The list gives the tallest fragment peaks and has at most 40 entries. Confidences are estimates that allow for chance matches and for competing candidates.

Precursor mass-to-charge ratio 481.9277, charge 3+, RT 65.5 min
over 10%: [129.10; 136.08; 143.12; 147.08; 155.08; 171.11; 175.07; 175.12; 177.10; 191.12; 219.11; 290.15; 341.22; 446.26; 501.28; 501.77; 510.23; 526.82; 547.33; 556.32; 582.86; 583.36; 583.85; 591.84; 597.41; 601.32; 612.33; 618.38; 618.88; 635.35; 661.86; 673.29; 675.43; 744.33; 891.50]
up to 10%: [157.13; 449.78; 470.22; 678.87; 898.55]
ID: SSSADEALKLTPPK
Probability correct: 90%
Chemical formula: C62H106N16O23; Calculated monoisotopic mass: 1442.7617 Da; Intensity explained: 19%; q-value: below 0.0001; Precursor neutral mass: 1442.761 Da; Order not fixed by the main ion series: D5-T11, P12-K14
Fragment annotation:
* 341.22 = y3
* 171.11 = y3²⁺
* 556.32 = y10²⁺
* 591.84 = y11²⁺
* 635.35 = y12²⁺
* 678.87 = y13²⁺
* 175.07 = b2
* 129.10 = y1-H2O
* 147.08 = a2
Probably co-isolated: EKETIVGFQTDKPFKR/4 at m/z 481.51, with y1 175.12, y4 547.33, b5 601.32, y5 675.43, y7 891.50

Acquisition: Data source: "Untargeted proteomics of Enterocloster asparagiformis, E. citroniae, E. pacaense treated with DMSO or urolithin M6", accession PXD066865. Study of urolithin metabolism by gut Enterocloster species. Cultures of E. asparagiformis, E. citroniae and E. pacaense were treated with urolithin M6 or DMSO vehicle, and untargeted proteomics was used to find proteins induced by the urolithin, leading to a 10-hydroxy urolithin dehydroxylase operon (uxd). Recorded for this sample: material: cell lysate; treatment: vehicle (DMSO); time: 4 h. Enzyme used for proteolysis: trypsin. Mass spectrometer used: Orbitrap Fusion.